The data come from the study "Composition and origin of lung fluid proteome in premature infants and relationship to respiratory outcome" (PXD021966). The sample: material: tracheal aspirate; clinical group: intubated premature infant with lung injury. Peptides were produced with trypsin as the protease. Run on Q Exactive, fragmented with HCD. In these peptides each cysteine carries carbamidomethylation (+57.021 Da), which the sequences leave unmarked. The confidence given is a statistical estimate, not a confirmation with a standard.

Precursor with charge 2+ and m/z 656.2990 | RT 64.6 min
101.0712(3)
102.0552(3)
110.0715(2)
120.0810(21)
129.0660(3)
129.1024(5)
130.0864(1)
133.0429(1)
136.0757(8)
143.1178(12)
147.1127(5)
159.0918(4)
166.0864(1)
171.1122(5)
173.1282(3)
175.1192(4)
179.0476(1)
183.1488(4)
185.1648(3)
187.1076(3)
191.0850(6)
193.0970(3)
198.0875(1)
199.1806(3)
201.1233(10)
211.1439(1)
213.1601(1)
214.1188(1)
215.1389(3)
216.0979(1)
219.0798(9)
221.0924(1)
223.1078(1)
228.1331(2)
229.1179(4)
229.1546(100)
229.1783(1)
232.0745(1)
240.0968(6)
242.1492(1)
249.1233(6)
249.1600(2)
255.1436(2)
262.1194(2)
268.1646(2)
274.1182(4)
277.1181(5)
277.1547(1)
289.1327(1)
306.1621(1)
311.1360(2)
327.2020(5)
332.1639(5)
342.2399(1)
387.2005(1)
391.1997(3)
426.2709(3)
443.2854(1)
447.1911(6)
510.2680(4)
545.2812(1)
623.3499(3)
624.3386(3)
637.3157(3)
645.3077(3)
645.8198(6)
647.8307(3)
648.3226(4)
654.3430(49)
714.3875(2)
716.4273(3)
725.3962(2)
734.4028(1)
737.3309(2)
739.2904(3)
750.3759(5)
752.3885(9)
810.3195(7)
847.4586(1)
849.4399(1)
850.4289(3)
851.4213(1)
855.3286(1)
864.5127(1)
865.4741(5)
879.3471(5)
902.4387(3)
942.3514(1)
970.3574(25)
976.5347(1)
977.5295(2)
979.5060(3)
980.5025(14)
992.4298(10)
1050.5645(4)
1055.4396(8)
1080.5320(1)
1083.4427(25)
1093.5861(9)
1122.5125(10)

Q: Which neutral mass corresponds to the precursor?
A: 1310.583 Da [(m/z − 1.00728) × 2].

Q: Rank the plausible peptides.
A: DLEEDHACIPI (prob. 95%)

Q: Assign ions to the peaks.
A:
229.15  y2
342.24  y3
229.12  b2
739.29  b6
810.32  b7
970.36  b8
1083.44  b9
211.14  y2-H2O
201.12  a2
1055.44  a9
102.06  Imm-E
110.07  Imm-H
133.04  Imm-C(cam)

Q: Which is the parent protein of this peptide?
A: Elongation factor 2 (EEF2, P13639), residues 560 to 570.

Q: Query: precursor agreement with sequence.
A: Error +1.7 ppm vs. calculated m/z 656.2979.

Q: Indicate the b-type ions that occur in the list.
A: b2, b6, b7, b8 and b9.

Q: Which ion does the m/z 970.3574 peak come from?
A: The peak at m/z 970.3574 comes from b8, that is, the first 8 residues (DLEEDHAC), charge 1+.